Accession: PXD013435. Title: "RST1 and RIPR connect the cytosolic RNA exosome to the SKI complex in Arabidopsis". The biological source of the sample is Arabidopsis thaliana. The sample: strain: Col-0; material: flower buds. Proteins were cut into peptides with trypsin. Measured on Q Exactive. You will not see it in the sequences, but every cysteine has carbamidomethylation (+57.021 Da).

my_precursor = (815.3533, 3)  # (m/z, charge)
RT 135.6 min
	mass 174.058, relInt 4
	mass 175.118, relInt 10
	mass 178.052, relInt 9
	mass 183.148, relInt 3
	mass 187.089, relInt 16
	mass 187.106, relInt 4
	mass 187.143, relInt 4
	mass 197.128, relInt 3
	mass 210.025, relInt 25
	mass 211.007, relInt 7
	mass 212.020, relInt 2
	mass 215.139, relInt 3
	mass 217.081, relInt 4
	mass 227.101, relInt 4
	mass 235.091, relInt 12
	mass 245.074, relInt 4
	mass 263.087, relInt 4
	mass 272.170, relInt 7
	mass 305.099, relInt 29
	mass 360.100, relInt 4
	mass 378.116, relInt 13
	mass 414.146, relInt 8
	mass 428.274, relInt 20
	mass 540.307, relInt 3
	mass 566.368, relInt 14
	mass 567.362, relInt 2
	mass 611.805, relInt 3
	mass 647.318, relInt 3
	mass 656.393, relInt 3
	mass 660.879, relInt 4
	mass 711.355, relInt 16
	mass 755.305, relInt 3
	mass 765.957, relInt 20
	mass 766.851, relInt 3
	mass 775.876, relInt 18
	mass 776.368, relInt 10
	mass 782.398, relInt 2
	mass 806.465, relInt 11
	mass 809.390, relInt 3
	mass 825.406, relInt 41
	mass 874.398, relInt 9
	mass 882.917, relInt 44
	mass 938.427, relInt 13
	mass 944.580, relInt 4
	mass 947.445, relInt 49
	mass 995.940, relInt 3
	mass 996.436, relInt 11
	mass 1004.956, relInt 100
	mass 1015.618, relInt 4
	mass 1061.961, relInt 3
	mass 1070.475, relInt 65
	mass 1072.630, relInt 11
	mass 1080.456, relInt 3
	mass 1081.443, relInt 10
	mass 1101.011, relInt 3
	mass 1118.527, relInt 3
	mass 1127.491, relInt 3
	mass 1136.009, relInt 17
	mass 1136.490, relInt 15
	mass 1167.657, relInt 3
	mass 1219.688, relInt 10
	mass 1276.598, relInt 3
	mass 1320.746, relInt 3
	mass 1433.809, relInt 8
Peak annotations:
1004.956: y17²⁺
1070.475: y18²⁺
947.445: y16²⁺
882.917: y15²⁺
825.406: y14²⁺
305.099: b2
428.274: y3
775.876: y13²⁺
1136.009: y19²⁺
711.355: y12²⁺
378.116: int(MMD)
938.427: y16-H2O²⁺
235.091: int(MM-CO)
996.436: y17-NH3²⁺
175.118: y1
874.398: y15-NH3²⁺
272.170: y2
263.087: int(MM)
174.058: b1
647.318: y11²⁺
1118.527: y9-NH3
1061.961: y18-NH3²⁺
611.805: y10²⁺
1127.491: y19-NH3²⁺
995.940: y17-H2O²⁺
1276.598: y11-NH3
Rank 1: [Acetyl]-MMMDEDVEQASLMSFNDRPR, probability 99%
Formula: C99H158N28O36S4
Monoisotopic mass: 2443.0276 Da
Error: +4.3 ppm
Share of listed intensity explained: 67%
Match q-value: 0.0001
Measured neutral mass: 2443.038 Da